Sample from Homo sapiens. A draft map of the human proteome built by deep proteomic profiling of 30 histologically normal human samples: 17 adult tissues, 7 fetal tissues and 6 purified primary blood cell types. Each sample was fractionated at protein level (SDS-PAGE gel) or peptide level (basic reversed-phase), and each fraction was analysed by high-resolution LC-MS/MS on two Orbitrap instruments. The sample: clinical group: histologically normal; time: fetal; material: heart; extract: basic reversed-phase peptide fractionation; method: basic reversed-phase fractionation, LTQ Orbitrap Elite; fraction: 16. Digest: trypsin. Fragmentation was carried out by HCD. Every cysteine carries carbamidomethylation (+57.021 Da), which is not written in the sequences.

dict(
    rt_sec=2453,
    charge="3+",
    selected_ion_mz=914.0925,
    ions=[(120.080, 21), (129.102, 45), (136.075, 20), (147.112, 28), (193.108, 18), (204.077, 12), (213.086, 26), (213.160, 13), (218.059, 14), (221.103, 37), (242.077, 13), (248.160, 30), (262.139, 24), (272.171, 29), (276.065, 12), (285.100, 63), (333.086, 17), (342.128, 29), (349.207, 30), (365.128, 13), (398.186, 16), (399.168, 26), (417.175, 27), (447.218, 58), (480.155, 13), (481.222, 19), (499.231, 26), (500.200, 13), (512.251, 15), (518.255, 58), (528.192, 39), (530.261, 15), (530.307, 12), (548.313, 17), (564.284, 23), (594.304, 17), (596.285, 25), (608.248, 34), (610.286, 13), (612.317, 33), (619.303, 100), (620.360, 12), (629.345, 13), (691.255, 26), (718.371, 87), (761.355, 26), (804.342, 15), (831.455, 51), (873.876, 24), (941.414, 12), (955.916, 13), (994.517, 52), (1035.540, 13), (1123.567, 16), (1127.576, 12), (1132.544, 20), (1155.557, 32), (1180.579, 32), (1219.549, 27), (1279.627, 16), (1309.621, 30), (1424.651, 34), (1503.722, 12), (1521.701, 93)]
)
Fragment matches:
y1+: 147.112
y2+: 262.139
y4+: 447.218
y5+: 518.255
y6+: 619.303
y7+: 718.371
y8+: 831.455
y9+: 994.517
y10+: 1123.567
y11+: 1180.579
y12+: 1309.621
y13+: 1424.651
y14+: 1521.701
y14++: 761.355
b2+: 285.100
b3+: 398.186
b4+: 499.231
b5+: 612.317
b10+: 1219.549
b10++: 610.286
b15++: 873.876
y1-H2O+: 129.102
b2-CH4SO+: 221.103
b4-H2O+: 481.222
b5-CH4SO+: 548.313
b5-H2O+: 594.304
b10-CH4SO+: 1155.557
int. PD: 213.086
int. IV: 213.160
int. CG: 218.059
int. DC: 276.065
int. DCG: 333.086
int. PDE: 342.128
int. CGF: 365.128
int. GFPD: 417.175
int. DCGF: 480.155
int. PDEGE: 528.192
int. PDEGEY: 691.255
F immonium: 120.080
Y immonium: 136.075
Best hit: HM(+15.99)LTIKDCGFPDEGEYIVTAGQDK
Posterior probability: 99%
Theoretical neutral mass: 2739.2520 Da
Explained intensity: 75%
Bonds covered: 17 of 23
Source protein: Titin (TTN, Q8WZ42)
Protein's organism: Homo sapiens
Observed mass: 2739.256 Da
Stretches of unproven order: H1-M2, K6-F10, G21-Q22